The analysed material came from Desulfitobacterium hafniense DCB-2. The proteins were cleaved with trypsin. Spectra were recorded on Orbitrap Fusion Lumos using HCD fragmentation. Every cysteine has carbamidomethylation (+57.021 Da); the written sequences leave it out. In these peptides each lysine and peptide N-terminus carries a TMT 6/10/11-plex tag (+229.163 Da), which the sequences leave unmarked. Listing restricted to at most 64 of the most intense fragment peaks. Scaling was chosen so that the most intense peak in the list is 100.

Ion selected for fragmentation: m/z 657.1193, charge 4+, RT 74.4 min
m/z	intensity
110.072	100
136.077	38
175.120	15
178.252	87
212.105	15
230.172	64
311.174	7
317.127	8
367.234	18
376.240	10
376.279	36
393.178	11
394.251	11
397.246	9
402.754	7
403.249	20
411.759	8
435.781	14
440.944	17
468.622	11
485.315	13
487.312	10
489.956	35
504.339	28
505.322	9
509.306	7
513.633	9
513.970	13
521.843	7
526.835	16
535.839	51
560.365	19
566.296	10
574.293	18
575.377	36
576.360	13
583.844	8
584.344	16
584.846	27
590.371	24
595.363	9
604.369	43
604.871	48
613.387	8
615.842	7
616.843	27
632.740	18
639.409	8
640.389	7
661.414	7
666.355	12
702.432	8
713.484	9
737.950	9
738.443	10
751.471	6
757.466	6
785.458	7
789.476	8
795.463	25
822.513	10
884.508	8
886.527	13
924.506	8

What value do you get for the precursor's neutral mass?
Applying (m/z − 1.00728) × 4 yields 2624.448 Da.

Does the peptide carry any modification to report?
Yes, this peptide has oxidation on M9.

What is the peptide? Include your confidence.
GKPEVTHLM[+15.9949]AYEGYAQK
Assignment confidence: 99%

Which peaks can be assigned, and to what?
ion	m/z
imm. H	110.072
imm. Y	136.077
cleaved tag	230.172
y1	376.279
b7³⁺	403.249
b4²⁺	435.781
b8³⁺	440.944
b5²⁺	485.315
y2-NH3	487.312
b9³⁺	489.956
y2	504.339
b10³⁺	513.633
b10³⁺ isotope	513.970
b6-H2O²⁺	526.835
b6²⁺	535.839
y3	575.377
b7-H2O²⁺	595.363
b7²⁺	604.369
b7²⁺ isotope	604.871
y4	738.443
y5	795.463
y6	924.506